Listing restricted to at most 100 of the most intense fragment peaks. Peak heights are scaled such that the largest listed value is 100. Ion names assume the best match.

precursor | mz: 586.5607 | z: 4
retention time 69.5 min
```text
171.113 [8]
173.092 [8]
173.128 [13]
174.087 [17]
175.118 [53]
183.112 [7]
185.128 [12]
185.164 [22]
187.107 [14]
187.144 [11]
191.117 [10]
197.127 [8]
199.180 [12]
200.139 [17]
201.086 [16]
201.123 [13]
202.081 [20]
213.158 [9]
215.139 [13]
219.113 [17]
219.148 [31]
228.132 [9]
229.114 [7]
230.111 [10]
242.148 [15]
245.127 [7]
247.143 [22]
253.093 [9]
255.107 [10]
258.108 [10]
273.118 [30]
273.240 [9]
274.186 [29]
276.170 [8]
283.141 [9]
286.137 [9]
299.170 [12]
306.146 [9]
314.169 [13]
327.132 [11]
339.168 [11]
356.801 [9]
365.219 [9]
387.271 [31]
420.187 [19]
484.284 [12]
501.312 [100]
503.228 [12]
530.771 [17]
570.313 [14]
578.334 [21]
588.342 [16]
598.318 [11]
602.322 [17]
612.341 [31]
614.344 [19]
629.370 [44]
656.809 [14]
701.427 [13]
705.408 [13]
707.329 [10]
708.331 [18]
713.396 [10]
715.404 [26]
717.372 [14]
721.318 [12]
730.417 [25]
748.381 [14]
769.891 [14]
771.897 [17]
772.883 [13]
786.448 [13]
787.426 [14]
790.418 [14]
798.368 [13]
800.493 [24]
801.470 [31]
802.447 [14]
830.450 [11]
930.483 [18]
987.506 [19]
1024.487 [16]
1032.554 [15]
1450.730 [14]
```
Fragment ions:
mz,ion
175.118,y1
274.186,y2
387.271,y3
501.312,y4
629.370,y5
730.417,y6
1450.730,y13
202.081,b2
273.118,b3
420.187,b4
484.284,y4-17
612.341,y5-17
713.396,y6-17
830.450,y15-18(2+)
255.107,b3-18
174.087,a2
245.127,a3
306.146,SAF internal
Best match: NSAFVFVKPHANTEATQNLVR
Reliability: almost certain, 99%
Mods: none
Monoisotopic mass: 2342.2131 Da
Explained intensity: 34%
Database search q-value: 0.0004
Observed mass: 2342.214 Da
Order not shown by the fragments: N1-S2, V5-K8, P9-A15

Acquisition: Protease used: trypsin. Spectra were acquired by HCD fragmentation; the instrument was Q Exactive.